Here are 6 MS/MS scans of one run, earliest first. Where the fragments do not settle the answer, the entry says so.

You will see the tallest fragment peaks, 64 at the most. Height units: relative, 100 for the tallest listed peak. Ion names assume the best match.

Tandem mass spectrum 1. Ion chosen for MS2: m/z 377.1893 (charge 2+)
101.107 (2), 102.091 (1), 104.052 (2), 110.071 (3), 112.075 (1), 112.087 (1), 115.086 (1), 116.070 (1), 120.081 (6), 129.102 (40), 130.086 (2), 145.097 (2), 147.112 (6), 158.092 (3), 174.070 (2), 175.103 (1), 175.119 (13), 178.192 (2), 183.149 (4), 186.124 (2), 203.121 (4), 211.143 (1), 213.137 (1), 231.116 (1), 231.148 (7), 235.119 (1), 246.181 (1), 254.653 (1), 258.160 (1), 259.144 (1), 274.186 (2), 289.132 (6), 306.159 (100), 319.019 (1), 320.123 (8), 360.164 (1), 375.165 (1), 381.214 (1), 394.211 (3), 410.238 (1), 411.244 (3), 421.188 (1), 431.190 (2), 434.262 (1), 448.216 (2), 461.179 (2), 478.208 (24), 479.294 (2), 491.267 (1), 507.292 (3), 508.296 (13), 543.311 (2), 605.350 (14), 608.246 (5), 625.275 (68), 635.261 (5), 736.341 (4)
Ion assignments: none made
What it could be: unknown
Observed mass: 752.364 Da

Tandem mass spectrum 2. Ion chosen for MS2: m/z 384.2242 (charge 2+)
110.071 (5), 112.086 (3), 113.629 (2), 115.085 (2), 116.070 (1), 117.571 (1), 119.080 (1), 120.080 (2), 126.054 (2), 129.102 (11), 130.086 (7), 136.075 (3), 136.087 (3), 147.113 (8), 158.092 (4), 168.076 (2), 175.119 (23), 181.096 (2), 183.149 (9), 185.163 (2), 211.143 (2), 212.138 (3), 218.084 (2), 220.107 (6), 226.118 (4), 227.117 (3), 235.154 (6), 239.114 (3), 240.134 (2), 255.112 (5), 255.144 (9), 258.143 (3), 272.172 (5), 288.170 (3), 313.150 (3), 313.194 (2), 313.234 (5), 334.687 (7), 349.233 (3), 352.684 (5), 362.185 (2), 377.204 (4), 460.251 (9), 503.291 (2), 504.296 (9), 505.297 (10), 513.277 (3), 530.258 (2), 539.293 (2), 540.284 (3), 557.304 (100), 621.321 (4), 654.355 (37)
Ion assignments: 175.119 y1 | 272.172 y2 | 460.251 y4 | 557.304 y5 | 654.355 y6 | 211.143 b2 | 158.092 y1-NH3 | 255.144 y2-NH3 | 539.293 y5-H2O | 183.149 a2 | 112.086 imm. R-NH3
What it could be:
* IPPSTPR (80%)
Observed mass: 766.434 Da

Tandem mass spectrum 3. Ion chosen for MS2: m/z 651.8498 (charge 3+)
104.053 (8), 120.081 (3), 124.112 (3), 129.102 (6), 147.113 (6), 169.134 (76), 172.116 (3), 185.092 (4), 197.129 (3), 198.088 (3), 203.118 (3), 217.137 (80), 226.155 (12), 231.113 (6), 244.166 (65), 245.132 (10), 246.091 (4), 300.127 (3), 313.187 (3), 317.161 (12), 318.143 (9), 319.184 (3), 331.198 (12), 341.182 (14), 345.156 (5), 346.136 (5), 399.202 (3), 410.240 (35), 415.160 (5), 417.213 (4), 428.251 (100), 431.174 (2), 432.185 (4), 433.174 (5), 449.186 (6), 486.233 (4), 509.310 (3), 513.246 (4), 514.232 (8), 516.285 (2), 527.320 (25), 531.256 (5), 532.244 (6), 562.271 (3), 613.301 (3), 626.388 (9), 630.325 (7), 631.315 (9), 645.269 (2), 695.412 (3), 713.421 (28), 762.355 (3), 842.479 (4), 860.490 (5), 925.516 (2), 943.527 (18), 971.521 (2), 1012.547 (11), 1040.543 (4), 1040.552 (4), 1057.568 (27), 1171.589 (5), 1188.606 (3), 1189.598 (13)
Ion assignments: none made
What it could be: no confident match
Observed mass: 1952.528 Da

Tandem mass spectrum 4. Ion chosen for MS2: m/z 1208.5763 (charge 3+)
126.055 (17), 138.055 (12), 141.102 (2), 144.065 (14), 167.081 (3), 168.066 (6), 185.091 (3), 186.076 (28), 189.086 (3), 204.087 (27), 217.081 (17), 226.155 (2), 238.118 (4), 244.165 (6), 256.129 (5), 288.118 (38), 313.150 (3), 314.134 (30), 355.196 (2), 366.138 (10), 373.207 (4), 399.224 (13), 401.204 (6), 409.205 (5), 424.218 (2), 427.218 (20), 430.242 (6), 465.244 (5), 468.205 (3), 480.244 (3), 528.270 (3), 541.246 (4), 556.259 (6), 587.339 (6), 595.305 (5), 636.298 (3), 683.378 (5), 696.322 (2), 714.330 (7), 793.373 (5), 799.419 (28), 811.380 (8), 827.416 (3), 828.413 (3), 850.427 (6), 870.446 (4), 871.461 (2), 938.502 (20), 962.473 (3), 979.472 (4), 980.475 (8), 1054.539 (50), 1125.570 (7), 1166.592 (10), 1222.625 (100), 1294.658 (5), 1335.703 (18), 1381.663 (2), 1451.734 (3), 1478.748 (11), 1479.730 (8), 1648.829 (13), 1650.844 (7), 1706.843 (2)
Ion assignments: none made
What it could be: unknown
Observed mass: 3622.707 Da

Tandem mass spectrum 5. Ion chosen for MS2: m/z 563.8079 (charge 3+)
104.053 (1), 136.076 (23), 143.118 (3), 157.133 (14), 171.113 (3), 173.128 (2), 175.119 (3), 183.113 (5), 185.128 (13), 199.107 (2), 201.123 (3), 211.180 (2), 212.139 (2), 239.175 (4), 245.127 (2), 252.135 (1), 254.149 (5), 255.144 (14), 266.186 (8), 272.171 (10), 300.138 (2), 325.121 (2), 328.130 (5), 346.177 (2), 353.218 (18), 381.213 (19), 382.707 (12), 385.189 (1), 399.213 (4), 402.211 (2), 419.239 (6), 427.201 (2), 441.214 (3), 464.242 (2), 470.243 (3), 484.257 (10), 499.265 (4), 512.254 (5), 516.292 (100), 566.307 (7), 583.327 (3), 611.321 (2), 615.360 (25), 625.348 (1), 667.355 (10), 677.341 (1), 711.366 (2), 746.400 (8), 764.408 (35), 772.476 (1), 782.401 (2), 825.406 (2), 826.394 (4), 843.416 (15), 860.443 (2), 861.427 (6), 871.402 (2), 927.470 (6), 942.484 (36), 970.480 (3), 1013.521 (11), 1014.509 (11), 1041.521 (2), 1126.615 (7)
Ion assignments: none made
What it could be: unknown
Observed mass: 1688.402 Da
Part of the spectrum fits: LSYPTFFPR (2+), giving 175.119 y1 | 201.123 b2 | 272.171 y2 | 419.239 y3 | 566.307 y4 | 667.355 y5 | 764.408 y6 | 927.470 y7 | 1014.509 y8

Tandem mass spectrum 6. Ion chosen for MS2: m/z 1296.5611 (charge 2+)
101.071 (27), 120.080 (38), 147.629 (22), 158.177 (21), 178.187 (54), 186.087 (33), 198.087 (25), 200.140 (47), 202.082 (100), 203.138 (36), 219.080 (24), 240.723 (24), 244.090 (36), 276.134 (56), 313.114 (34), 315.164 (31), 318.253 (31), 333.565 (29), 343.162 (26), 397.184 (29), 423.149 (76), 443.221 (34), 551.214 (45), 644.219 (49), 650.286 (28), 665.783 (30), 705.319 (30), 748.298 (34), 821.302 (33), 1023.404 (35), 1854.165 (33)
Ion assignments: none made
What it could be: no confident match
Observed mass: 2591.108 Da

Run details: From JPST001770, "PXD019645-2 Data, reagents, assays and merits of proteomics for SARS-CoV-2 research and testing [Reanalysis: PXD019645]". Proteolysis was carried out with trypsin. What were the spectra measured on? Orbitrap Fusion Lumos.